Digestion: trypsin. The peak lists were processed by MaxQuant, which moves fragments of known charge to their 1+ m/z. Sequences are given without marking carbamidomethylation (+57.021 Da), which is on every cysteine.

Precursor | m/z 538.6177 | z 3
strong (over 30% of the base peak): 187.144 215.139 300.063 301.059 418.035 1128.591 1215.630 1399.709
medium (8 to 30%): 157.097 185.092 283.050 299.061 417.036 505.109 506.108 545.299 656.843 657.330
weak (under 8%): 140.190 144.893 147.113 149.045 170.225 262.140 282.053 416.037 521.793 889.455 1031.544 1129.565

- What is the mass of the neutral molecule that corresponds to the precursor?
  Result 1612.831 Da; calc: (m/z − 1.00728) × 3.

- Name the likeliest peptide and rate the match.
  TLSPSPAASKEPSVDK
Estimated confidence: firm, 99%

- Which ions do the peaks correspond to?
  147.11 -> y(1), 262.14 -> y(2), 545.30 -> y(5), 889.46 -> y(8), 1031.54 -> y(10), 1128.59 -> y(11), 1215.63 -> y(12), 656.84 -> y(13)^2, 1399.71 -> y(14), 215.14 -> b(2), 187.14 -> a(2), 157.10 -> internal-SP-28, 185.09 -> internal-SP